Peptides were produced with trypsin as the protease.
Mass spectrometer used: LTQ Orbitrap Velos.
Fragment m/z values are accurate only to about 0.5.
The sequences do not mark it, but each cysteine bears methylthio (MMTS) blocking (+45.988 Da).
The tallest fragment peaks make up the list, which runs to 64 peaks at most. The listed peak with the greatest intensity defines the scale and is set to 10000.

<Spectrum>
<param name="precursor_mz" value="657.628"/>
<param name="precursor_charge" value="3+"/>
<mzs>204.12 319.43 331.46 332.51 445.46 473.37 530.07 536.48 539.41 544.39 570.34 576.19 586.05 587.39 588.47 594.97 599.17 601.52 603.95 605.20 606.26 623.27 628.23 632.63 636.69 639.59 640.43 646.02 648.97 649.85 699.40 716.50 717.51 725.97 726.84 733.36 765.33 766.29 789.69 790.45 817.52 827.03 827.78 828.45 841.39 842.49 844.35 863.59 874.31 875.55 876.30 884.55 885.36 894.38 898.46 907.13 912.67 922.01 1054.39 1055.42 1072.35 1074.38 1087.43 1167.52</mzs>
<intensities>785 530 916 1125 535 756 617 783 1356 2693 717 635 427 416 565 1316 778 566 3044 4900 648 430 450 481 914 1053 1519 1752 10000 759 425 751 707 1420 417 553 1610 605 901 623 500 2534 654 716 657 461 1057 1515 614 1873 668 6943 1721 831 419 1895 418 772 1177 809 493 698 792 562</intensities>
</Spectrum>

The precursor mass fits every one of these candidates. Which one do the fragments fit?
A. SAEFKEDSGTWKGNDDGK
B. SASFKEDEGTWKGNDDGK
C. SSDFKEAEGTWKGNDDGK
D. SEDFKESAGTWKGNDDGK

SASFKEDEGTWKGNDDGK (B).

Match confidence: 0.99
What each peak is: [(204.12, "y2"), (605.20, "y6"), (733.36, "y7"), (539.41, "y10++"), (603.95, "y11++"), (725.97, "y13++"), (789.69, "y14++"), (863.59, "y15++"), (907.13, "y16++"), (765.33, "b7"), (894.38, "b8"), (827.03, "b15++"), (884.55, "b16++"), (594.97, "y11-H2O++"), (875.55, "b16-H2O++"), (606.26, "y6 isotope"), (766.29, "b7 isotope")]